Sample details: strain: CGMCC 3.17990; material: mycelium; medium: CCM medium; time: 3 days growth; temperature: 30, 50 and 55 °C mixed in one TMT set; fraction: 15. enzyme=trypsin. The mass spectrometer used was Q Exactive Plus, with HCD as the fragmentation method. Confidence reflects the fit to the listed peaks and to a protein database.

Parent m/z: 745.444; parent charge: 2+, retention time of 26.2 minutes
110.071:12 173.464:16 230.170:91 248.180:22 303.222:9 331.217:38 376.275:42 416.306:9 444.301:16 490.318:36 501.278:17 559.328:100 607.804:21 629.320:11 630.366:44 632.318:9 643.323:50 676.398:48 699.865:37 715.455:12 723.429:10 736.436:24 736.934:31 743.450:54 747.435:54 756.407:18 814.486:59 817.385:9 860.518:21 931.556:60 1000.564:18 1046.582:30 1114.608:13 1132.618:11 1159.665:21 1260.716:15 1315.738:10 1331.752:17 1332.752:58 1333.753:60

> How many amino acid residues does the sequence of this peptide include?
The peptide has 9 residues.

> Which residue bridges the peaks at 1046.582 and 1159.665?
Subtraction gives 113.083, which matches the residue mass of leucine or isoleucine (L/I) (113.084).

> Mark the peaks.
376.275  y1 +K[TMT6plex]
490.318  y2 +N
676.398  y3 +W
747.435  y4 +A
860.518  y5 +L
931.556  y6 +A
1046.582  y7 +D
1159.665  y8 +I
331.217  b1 +[TMT6plex]-T
444.301  b2 +I
559.328  b3 +D
630.366  b4 +A
743.450  b5 +L
814.486  b6 +A
1000.564  b7 +W
1114.608  b8 +N
303.222  a1
416.306  a2
715.455  a5
736.436  precursor-H2O^2
736.934  precursor-NH3^2
230.170  tag ion

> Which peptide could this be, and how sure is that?
[TMT6plex]-TIDALAWNK[TMT6plex] (prob. 99%)

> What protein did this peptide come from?
Beta-hexosaminidase (CTHT_0057690, G0SCL8, Chaetomium thermophilum), residues 212 to 220.